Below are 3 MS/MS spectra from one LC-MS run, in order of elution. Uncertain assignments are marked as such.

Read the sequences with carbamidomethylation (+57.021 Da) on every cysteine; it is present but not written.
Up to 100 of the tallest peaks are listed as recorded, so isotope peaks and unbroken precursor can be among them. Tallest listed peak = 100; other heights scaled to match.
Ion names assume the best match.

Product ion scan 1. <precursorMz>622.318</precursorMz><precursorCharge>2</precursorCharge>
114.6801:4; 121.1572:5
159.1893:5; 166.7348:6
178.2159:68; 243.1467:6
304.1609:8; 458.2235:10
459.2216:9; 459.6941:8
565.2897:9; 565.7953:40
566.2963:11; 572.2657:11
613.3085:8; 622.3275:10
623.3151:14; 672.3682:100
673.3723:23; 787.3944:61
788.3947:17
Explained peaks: 304.1609 (y2 +ER); 672.3682 (y6); 787.3944 (y7 +D); 565.7953 (y9^2 +TK(+114.04)); 572.2657 (b4); 613.3085 (p-18^2); 459.2216 (int TK(+114.04)D); 566.2963 (y9^2 isotope); 673.3723 (y6 isotope); 788.3947 (y7 isotope)
Rank 1: (+42.01)-ATK(+114.04)DPTAVER (prob. 0.90)

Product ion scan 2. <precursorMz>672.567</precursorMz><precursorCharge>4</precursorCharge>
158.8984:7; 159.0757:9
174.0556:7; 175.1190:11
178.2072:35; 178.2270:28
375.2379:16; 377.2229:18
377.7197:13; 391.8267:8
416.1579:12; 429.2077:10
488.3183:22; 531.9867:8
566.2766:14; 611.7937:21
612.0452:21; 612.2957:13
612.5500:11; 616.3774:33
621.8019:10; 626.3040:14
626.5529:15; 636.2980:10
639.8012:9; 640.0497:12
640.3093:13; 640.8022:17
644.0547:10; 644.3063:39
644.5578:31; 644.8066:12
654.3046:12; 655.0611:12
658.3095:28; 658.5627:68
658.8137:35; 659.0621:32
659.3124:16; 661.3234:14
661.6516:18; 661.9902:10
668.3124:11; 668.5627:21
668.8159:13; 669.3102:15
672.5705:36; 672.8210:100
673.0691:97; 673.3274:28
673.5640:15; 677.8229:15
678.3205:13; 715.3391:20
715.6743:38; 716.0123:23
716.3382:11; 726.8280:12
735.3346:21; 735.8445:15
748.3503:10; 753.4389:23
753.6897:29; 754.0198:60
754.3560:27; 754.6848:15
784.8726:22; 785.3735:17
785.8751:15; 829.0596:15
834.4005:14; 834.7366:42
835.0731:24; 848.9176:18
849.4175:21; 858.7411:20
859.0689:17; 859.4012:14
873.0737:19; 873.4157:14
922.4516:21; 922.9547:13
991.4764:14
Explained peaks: 175.1190 (y1 +R); 375.2379 (y3 +SL); 488.3183 (y4 +L); 616.3774 (y5 +Q); 753.4389 (y6 +H); 377.2229 (y6^2); 677.8229 (y11^2); 735.3346 (y12^2 +D); 784.8726 (y13^2 +V); 848.9176 (y14^2 +K); 566.2766 (y14^3); 922.4516 (y15^2 +F); 715.3391 (y17^3 +YH); 753.6897 (y18^3 +D); 834.4005 (y19^3 +K(+114.04)); 429.2077 (b3 +ADK(+114.04)); 611.7937 (y10-18^2); 668.8159 (y11-18^2); 669.3102 (y11-17^2); 726.8280 (y12-17^2); 658.3095 (b10-18^2); 159.0757 (a2); 668.3124 (p-17^4); 672.5705 (p^4); 416.1579 (int DYH); 612.2957 (y10-18^2 isotope); 658.8137 (b10-18^2 isotope); 659.3124 (b10-18^2 2nd isotope); 668.5627 (p-17^4 isotope); 672.8210 (p^4 isotope); 673.0691 (p^4 2nd isotope); 678.3205 (y11^2 isotope); 715.6743 (y17^3 isotope); 716.0123 (y17^3 2nd isotope); 754.0198 (y18^3 isotope); 754.3560 (y18^3 2nd isotope); 754.6848 (y18^3 3rd isotope); 785.3735 (y13^2 isotope); 785.8751 (y13^2 2nd isotope); 834.7366 (y19^3 isotope); 835.0731 (y19^3 2nd isotope); 849.4175 (y14^2 isotope); 922.9547 (y15^2 isotope)
Rank 1: ADK(+114.04)DYHFKVDNDENEHQLSLR (prob. 0.98)

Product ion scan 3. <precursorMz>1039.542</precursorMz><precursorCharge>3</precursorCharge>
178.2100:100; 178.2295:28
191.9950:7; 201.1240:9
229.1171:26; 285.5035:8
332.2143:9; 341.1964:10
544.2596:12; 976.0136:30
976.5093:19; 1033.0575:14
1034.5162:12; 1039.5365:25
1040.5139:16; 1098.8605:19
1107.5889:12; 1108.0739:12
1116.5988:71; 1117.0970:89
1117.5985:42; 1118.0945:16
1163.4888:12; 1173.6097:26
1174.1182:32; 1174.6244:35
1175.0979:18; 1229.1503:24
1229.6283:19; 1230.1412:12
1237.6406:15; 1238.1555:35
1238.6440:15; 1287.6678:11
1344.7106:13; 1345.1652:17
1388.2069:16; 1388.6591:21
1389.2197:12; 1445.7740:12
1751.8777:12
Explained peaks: 976.0136 (y17^2); 1116.5988 (y20^2 +PAI); 1173.6097 (y21^2 +N); 1237.6406 (y22^2 +Q); 1344.7106 (y24^2 +DV); 1388.2069 (y25^2 +S); 229.1171 (b2 +VE); 544.2596 (b5 +LSD); 1107.5889 (y20-18^2); 1108.0739 (y20-17^2); 1229.1503 (y22-17^2); 1287.6678 (b24-17^2); 201.1240 (a2); 1039.5365 (p^3); 976.5093 (y17^2 isotope); 1117.0970 (y20^2 isotope); 1117.5985 (y20^2 2nd isotope); 1118.0945 (y20^2 3rd isotope); 1174.1182 (y21^2 isotope); 1174.6244 (y21^2 2nd isotope)
Rank 1: VELSDVQNPAISITENVLHFKAQGHGAK(+114.04) (prob. 0.45); else VELSDVQNPAISITENVLHFK(+114.04)AQGHGAK (prob. 0.40)

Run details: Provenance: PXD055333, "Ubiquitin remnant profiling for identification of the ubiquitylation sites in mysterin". Derived from Homo sapiens. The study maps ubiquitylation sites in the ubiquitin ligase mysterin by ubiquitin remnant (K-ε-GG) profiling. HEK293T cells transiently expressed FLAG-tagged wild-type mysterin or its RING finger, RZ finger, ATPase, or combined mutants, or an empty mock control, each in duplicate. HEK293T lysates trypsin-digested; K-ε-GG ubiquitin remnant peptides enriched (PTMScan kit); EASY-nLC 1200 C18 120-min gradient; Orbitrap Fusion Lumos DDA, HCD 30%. Conditions of this sample: strain: HEK293T; material: cells; genotype: mysterin RING finger mutant (H4014N) overexpression; extract: K-ε-GG ubiquitin remnant peptide enrichment. Proteins were digested with trypsin. Instrument: Orbitrap Fusion Lumos, HCD.